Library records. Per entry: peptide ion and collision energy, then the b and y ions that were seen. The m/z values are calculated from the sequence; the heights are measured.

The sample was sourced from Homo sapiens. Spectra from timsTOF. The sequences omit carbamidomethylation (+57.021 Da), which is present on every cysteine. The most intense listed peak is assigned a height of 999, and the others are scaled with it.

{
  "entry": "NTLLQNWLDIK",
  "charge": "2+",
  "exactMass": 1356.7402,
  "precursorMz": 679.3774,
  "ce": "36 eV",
  "peaks": [[1142.657,122,"y9+"],[1029.573,797,"y8+"],[916.489,932,"y7+"],[788.430,459,"y6+"],[684.367,648,"b6+"],[674.387,999,"y5+"],[329.182,837,"b3+"]]
}

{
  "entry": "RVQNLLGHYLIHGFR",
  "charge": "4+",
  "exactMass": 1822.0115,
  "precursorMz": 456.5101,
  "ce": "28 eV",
  "peaks": [[1042.558,424,"y8+"],[905.499,556,"y7+"],[781.468,641,"b7+"],[742.436,490,"y6+"],[724.446,509,"b6+"],[629.352,368,"y5+"],[611.362,189,"b5+"],[606.835,85,"y10++"],[597.841,594,"b10++"],[550.293,999,"y9++"],[521.783,839,"y8++"],[516.268,933,"y4+"],[498.278,622,"b4+"],[384.235,773,"b3+"],[379.209,679,"y3+"]]
}

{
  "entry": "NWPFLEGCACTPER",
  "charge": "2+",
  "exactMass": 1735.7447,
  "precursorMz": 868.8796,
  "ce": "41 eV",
  "peaks": [[1436.630,56,"y12+"],[1235.497,61,"b10+"],[1192.509,312,"y10+"],[1079.424,296,"y9+"],[1004.429,430,"b8+"],[950.382,999,"y8+"],[893.360,301,"y7+"],[787.377,407,"b6+"],[733.330,486,"y6+"],[662.293,268,"y5+"],[658.335,279,"b5+"],[545.251,407,"b4+"],[502.262,340,"y4+"],[401.214,307,"y3+"],[398.182,268,"b3+"],[301.130,346,"b2+"]]
}

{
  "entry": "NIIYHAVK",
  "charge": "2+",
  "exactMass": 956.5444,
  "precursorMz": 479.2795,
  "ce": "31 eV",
  "peaks": [[843.509,211,"y7+"],[730.425,505,"y6+"],[712.378,356,"b6+"],[617.341,999,"y5+"],[454.277,625,"y4+"],[341.218,233,"b3+"],[317.218,189,"y3+"]]
}

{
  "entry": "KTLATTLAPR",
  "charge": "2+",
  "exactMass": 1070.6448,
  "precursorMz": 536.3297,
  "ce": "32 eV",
  "peaks": [[943.557,567,"y9+"],[842.509,537,"y8+"],[729.451,55,"b7+"],[729.425,999,"y7+"],[658.388,913,"y6+"],[557.341,117,"y5+"],[456.293,302,"y4+"],[230.150,253,"b2+"]]
}

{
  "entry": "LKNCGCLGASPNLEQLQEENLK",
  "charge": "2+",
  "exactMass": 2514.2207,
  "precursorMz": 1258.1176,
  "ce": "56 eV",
  "peaks": [[1158.539,898,"b11+"],[1001.526,869,"y8+"],[873.468,565,"y7+"],[846.396,854,"b7+"],[632.325,956,"y5+"],[374.240,999,"y3+"],[356.229,825,"b3+"]]
}

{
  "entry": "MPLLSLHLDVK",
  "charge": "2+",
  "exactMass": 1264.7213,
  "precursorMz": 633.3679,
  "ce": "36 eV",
  "peaks": [[1134.688,68,"y10+"],[924.551,308,"y8+"],[811.467,706,"y7+"],[655.385,451,"b6+"],[611.351,248,"y5+"],[474.292,593,"y4+"],[342.185,999,"b3+"],[246.181,511,"y2+"]]
}

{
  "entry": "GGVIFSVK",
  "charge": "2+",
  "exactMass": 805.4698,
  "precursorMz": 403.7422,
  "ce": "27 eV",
  "peaks": [[692.434,999,"y6+"],[593.366,737,"y5+"],[561.303,335,"b6+"],[480.282,547,"y4+"],[333.213,583,"y3+"]]
}